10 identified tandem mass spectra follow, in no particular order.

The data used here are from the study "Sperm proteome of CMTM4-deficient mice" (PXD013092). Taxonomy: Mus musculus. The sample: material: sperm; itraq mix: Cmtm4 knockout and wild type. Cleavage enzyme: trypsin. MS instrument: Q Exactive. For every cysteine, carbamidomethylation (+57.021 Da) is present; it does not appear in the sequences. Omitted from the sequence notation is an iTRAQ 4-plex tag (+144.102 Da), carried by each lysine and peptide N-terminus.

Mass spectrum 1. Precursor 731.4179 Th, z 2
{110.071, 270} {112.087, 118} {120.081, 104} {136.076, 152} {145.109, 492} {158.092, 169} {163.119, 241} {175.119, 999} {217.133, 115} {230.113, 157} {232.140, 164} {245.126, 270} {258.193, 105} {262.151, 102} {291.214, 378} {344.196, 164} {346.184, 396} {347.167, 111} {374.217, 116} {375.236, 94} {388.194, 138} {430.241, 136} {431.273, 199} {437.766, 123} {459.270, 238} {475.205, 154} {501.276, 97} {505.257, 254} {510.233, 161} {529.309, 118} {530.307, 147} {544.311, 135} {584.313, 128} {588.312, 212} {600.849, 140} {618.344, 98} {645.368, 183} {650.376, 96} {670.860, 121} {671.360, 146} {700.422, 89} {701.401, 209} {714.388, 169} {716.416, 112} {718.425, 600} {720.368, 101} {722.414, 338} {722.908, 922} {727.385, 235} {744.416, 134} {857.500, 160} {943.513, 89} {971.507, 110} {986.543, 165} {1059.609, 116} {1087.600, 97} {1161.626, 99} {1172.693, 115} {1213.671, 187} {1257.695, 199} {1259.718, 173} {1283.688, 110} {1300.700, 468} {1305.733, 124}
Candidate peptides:
1. SGGIERPFVLSR (prob. 99%)
Fragment ions: 175.119: y1 | 262.151: y2 | 375.236: y3 | 718.425: y6 | 437.766: y7++ | 232.140: b1 | 346.184: b3 | 459.270: b4 | 588.312: b5 | 744.416: b6 | 1087.600: b9 | 544.311: b9++ | 600.849: b10++ | 158.092: y1-NH3 | 245.126: y2-NH3 | 700.422: y6-H2O | 701.401: y6-NH3 | 857.500: y7-NH3 | 986.543: y8-NH3 | 1213.671: y11-NH3 | 727.385: b6-NH3 | 971.507: b8-NH3 | 431.273: a4 | 716.416: a6 | 1059.609: a9 | 722.414: precursor-H2O++ | 722.908: precursor-NH3++ | 344.196: int. PFV | 112.087: imm R-NH3 | 120.081: imm F | 145.109: cleaved tag

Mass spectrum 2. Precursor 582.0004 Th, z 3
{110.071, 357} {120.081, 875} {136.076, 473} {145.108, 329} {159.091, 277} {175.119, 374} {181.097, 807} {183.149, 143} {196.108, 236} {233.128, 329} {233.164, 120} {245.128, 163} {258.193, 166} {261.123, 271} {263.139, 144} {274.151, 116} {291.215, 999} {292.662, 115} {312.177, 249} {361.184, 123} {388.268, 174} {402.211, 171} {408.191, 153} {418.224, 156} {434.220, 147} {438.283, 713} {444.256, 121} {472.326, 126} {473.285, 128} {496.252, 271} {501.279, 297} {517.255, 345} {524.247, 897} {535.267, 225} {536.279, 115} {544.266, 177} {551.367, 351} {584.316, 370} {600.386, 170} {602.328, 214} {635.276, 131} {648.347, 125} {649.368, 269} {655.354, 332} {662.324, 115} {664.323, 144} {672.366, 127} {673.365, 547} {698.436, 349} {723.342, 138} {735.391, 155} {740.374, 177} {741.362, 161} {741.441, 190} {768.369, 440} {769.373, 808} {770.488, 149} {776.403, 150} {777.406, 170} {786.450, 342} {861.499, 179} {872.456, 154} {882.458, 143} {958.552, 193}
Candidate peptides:
1. AEGVTALPYFLFK (prob. 98%)
Fragment ions: 291.215: y1 | 438.283: y2 | 551.367: y3 | 698.436: y4 | 861.499: y5 | 958.552: y6 | 402.211: b3 | 501.279: b4 | 602.328: b5 | 673.365: b6 | 786.450: b7 | 584.316: b5-H2O | 655.354: b6-H2O | 473.285: a4 | 408.191: int. PYF | 120.081: imm F | 136.076: imm Y | 145.108: cleaved tag

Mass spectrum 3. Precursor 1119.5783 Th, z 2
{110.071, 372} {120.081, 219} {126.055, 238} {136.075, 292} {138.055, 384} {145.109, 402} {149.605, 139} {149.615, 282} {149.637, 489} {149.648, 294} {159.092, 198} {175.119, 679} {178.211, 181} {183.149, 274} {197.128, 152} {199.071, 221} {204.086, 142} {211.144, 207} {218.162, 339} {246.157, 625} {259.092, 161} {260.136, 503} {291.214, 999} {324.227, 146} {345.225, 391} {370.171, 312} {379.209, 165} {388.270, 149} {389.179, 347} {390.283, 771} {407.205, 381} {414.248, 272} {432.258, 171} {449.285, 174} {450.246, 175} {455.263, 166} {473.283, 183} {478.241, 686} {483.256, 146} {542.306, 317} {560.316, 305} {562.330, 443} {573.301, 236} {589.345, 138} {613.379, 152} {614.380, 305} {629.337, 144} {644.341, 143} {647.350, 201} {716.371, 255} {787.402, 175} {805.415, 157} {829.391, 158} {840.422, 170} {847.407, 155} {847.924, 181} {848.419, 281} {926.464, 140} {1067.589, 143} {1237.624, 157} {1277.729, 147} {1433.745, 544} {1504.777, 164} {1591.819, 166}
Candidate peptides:
1. TVSQSSAPVWEESASFLIR (prob. 99%)
Fragment ions: 175.119: y1 | 1237.624: y10 | 1433.745: y12 | 1504.777: y13 | 1591.819: y14 | 246.157: b1 | 345.225: b2 | 432.258: b3 | 560.316: b4 | 647.350: b5 | 805.415: b7 | 414.248: b3-H2O | 542.306: b4-H2O | 629.337: b5-H2O | 716.371: b6-H2O | 787.402: b7-H2O | 218.162: a1 | 120.081: imm F | 159.092: imm W | 145.109: cleaved tag

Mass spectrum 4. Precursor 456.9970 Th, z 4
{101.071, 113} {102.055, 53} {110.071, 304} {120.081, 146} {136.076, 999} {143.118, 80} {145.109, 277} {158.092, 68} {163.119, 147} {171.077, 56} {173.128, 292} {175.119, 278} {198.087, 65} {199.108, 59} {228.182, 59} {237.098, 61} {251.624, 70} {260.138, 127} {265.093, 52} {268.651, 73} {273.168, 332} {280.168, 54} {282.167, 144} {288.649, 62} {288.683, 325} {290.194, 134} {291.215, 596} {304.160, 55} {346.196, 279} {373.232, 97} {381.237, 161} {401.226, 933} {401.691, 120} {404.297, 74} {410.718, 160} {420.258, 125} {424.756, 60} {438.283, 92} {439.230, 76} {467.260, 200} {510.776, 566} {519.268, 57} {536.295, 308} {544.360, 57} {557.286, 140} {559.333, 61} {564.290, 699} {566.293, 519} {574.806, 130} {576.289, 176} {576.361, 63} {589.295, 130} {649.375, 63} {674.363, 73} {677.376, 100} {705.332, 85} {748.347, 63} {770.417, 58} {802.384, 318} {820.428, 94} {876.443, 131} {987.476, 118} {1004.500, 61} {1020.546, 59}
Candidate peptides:
1. QQYLQSIEDREK (prob. 99%)
Fragment ions: 291.215: y1 | 420.258: y2 | 576.361: y3 | 288.683: y3++ | 346.196: y4++ | 820.428: y5 | 410.718: y5++ | 467.260: y6++ | 1020.546: y7 | 510.776: y7++ | 574.806: y8++ | 273.168: b1 | 401.226: b2 | 564.290: b3 | 677.376: b4 | 559.333: y3-NH3 | 280.168: y3-NH3++ | 674.363: y4-NH3 | 566.293: y8-NH3++ | 373.232: a2 | 536.295: a3 | 649.375: a4 | 101.071: imm Q | 102.055: imm E | 136.076: imm Y | 145.109: cleaved tag

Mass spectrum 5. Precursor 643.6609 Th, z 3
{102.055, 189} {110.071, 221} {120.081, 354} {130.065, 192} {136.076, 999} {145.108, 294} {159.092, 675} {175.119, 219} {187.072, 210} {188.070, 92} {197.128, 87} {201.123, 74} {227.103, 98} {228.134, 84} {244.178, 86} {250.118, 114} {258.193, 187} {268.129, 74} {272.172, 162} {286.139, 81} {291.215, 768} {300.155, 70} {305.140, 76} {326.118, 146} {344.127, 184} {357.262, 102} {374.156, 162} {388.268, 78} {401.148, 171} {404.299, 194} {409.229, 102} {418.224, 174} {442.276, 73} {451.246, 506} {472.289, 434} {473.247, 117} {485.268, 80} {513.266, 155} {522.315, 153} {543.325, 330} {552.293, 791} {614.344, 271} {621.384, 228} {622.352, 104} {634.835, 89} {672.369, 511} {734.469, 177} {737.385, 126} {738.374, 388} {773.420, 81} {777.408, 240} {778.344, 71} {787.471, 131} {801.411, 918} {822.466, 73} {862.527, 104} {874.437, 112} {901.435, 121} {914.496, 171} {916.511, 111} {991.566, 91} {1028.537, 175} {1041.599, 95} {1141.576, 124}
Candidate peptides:
1. LVDAEELNYWTCK (prob. 99%)
Fragment ions: 291.215: y1 | 451.246: y2 | 552.293: y3 | 738.374: y4 | 901.435: y5 | 258.193: b1 | 357.262: b2 | 472.289: b3 | 543.325: b4 | 672.369: b5 | 801.411: b6 | 914.496: b7 | 1028.537: b8 | 778.344: y11-NH3++ | 773.420: a6 | 187.072: int. DA | 228.134: int. LN | 286.139: int. VDA | 102.055: imm E | 136.076: imm Y | 159.092: imm W | 145.108: cleaved tag

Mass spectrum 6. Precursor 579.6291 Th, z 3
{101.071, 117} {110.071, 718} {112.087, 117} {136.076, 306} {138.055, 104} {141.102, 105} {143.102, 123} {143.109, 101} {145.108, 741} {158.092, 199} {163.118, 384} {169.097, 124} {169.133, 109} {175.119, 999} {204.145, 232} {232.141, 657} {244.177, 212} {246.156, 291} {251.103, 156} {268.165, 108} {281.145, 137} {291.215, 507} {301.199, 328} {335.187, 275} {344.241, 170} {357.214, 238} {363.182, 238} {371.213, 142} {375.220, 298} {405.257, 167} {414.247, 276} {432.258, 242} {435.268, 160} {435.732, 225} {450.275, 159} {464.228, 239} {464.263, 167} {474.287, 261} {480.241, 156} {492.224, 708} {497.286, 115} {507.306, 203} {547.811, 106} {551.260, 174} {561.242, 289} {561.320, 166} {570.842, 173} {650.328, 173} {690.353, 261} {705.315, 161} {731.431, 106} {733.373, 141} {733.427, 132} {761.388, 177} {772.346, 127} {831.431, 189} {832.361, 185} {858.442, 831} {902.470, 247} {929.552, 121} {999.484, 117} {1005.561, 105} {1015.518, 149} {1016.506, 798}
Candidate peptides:
1. ISSM[+15.9949]ATQPANTQATR (prob. 90%)
Fragment ions: 175.119: y1 | 690.353: y6 | 761.388: y7 | 858.442: y8 | 432.258: b3 | 650.328: b5 | 158.092: y1-NH3 | 414.247: b3-H2O | 733.373: b6-H2O | 101.071: imm Q | 112.087: imm R-NH3 | 145.108: cleaved tag

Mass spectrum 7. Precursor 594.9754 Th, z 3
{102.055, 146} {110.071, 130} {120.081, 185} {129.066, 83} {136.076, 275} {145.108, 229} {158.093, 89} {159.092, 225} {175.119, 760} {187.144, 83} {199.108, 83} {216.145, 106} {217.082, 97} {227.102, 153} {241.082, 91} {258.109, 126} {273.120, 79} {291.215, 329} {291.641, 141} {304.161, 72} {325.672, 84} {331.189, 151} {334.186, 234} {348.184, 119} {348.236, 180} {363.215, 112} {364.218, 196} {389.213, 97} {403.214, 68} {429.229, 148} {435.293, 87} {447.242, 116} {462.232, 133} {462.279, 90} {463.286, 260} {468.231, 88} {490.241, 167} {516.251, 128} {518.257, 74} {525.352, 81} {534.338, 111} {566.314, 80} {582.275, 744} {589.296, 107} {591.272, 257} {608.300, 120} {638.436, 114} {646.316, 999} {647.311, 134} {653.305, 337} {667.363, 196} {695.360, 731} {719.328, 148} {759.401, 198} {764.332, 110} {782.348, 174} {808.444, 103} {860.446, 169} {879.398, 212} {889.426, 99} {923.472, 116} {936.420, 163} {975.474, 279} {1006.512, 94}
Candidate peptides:
1. HGENIIDTLGAEVDR (prob. 99%)
Fragment ions: 175.119: y1 | 389.213: y3 | 518.257: y4 | 589.296: y5 | 646.316: y6 | 759.401: y7 | 860.446: y8 | 975.474: y9 | 468.231: b3 | 582.275: b4 | 291.641: b4++ | 695.360: b5 | 348.184: b5++ | 808.444: b6 | 923.472: b7 | 158.093: y1-NH3 | 273.120: y2-NH3 | 1006.512: b8-H2O | 667.363: a5 | 129.066: int. GA | 217.082: int. DT | 258.109: int. GAE | 102.055: imm E | 110.071: imm H | 145.108: cleaved tag

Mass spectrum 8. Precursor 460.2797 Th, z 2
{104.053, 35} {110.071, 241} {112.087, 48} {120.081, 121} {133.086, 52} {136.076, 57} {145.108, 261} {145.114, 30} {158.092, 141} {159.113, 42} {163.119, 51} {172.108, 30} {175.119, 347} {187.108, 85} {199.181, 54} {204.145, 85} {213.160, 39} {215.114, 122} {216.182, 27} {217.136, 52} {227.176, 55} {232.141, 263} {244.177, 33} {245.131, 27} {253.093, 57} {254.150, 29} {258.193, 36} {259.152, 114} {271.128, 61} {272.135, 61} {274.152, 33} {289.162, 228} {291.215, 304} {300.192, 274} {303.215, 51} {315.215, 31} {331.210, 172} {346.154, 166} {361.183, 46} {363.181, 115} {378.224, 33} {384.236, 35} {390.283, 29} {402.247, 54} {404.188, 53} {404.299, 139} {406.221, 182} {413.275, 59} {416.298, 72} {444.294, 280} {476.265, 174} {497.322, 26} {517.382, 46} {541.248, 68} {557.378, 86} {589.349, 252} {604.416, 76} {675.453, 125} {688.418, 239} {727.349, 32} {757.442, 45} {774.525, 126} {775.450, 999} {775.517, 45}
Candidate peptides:
1. SVLIMGR (prob. 99%)
Fragment ions: 175.119: y1 | 363.181: y3 | 476.265: y4 | 589.349: y5 | 232.141: b1 | 331.210: b2 | 444.294: b3 | 557.378: b4 | 688.418: b5 | 158.092: y1-NH3 | 215.114: y2-NH3 | 346.154: y3-NH3 | 204.145: a1 | 303.215: a2 | 416.298: a3 | 104.053: imm M | 112.087: imm R-NH3 | 145.108: cleaved tag

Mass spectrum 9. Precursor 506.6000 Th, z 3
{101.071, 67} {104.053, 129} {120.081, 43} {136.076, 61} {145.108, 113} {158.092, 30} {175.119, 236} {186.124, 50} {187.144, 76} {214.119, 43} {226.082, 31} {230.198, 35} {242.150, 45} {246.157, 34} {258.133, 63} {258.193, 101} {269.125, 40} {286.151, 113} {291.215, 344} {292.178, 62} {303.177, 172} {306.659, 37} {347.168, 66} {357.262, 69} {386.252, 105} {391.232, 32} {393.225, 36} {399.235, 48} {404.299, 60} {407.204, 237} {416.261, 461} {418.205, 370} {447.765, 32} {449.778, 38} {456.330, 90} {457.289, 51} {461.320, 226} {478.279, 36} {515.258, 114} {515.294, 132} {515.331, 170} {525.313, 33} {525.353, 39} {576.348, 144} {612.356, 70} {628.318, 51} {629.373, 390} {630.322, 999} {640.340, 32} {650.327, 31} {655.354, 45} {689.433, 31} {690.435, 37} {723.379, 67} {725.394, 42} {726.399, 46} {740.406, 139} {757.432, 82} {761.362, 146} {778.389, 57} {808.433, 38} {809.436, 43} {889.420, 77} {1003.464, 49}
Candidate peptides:
1. LQEDMQNVLQR (prob. 99%)
Fragment ions: 175.119: y1 | 303.177: y2 | 416.261: y3 | 515.331: y4 | 629.373: y5 | 757.432: y6 | 258.193: b1 | 386.252: b2 | 515.294: b3 | 630.322: b4 | 761.362: b5 | 889.420: b6 | 1003.464: b7 | 158.092: y1-NH3 | 286.151: y2-NH3 | 399.235: y3-NH3 | 740.406: y6-NH3 | 230.198: a1 | 186.124: int. NV-CO | 214.119: int. NV | 242.150: int. LQ | 101.071: imm Q | 104.053: imm M | 145.108: cleaved tag

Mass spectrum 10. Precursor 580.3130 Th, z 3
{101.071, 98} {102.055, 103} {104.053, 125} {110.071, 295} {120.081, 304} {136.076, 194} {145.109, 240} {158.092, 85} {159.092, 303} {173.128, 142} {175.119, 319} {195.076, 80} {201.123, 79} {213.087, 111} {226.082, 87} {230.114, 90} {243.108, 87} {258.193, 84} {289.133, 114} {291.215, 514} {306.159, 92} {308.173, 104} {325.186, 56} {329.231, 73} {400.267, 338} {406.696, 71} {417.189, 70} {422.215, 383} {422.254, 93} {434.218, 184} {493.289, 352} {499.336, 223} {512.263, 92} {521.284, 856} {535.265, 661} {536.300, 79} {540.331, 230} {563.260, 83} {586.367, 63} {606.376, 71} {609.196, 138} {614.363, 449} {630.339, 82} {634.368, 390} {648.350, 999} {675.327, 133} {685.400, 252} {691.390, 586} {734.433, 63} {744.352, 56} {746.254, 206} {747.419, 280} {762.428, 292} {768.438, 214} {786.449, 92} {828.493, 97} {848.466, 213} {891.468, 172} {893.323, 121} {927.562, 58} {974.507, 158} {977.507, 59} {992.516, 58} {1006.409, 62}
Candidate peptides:
1. YNVLGAETVLTQMR (prob. 99%)
Fragment ions: 175.119: y1 | 306.159: y2 | 434.218: y3 | 535.265: y4 | 648.350: y5 | 747.419: y6 | 848.466: y7 | 977.507: y8 | 308.173: b1 | 422.215: b2 | 521.284: b3 | 634.368: b4 | 691.390: b5 | 762.428: b6 | 891.468: b7 | 992.516: b8 | 158.092: y1-NH3 | 289.133: y2-NH3 | 417.189: y3-NH3 | 630.339: y5-H2O | 974.507: b8-H2O | 493.289: a3 | 606.376: a4 | 734.433: a6 | 173.128: int. TV-CO | 201.123: int. TV | 230.114: int. TQ | 101.071: imm Q | 102.055: imm E | 104.053: imm M | 136.076: imm Y | 145.109: cleaved tag